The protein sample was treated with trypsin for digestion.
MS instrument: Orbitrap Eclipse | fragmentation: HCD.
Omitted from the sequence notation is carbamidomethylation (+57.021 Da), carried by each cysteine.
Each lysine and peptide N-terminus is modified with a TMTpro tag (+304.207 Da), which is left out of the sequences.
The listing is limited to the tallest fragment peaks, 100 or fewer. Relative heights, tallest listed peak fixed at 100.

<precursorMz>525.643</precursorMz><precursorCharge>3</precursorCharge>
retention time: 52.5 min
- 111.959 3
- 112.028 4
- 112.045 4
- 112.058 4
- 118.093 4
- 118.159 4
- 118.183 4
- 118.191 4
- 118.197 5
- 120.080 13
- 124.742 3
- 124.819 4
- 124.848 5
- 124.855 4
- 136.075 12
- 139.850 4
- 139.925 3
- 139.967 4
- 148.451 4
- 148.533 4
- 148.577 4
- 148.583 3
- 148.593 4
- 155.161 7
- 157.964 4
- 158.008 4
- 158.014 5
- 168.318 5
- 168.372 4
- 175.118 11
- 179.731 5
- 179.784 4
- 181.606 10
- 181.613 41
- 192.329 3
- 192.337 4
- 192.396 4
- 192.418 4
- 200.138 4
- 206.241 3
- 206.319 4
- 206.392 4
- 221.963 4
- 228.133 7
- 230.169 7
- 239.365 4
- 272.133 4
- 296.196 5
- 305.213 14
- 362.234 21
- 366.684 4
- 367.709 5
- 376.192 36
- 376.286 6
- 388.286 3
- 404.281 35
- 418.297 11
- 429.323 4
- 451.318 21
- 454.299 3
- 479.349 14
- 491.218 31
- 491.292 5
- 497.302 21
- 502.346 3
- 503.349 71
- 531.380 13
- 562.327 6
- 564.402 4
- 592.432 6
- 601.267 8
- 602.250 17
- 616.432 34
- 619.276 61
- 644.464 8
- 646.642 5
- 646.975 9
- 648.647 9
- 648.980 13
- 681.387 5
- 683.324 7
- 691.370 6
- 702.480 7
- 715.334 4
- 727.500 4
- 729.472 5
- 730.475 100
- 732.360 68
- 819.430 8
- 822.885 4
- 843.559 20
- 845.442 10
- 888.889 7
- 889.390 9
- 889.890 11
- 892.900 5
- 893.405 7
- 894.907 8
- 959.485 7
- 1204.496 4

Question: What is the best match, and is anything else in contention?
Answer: VVLNILQDSNR
Certainty: 0.99
Next best: -

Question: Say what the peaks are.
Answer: 175.118 (y1), 200.138 (internal LN-CO), 228.133 (internal LN), 272.133 (y2-NH3), 305.213 (intact tag), 366.684 (y6²⁺), 376.192 (y3), 376.286 (a1), 404.281 (b1), 454.299 (internal LNIL), 491.218 (y4), 503.349 (b2), 601.267 (y5-H2O), 602.250 (y5-NH3), 616.432 (b3), 619.276 (y5), 702.480 (a4), 715.334 (y6-NH3), 730.475 (b4), 732.360 (y6), 843.559 (b5), 845.442 (y7), 959.485 (y8)

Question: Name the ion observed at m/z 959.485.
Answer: For m/z 959.485, the assignment is y8: the last 8 residues (NILQDSNR), charge 1+.